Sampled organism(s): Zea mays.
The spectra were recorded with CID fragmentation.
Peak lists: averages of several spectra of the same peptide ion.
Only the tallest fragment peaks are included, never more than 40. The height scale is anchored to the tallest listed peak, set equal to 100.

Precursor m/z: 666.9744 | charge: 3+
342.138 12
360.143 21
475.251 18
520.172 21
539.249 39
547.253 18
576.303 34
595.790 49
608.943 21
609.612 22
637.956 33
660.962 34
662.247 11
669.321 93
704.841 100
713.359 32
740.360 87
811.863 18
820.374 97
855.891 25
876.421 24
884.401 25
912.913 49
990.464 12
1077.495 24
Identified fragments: y5 = 475.251; y6 = 576.303; y7 = 713.359; y8 = 876.421; y9 = 990.464; y10 = 1077.495; y10++ = 539.249; y11++ = 595.790; y12++ = 669.321; y13++ = 704.841; y14++ = 740.360; y15++ = 820.374; y16++ = 855.891; y17++ = 884.401; y18+++ = 608.943; y19+++ = 637.956; b5 = 360.143; b6 = 520.172; b8 = 662.247; y15-NH3++ = 811.863; b5-H2O = 342.138; precursor-H2O+++ = 660.962
Peptide candidates:
#1 SSGGAC(cam)AAFLSNYHTSAAAR (secure)
PTMs: carbamidomethylation on C6 | Formula: C83H127N27O29S | Calculated mass: 1997.9014 Da | Matched intensity: 90% | Bonds covered: 15 of 19 | Order not shown by the fragments: S16-R20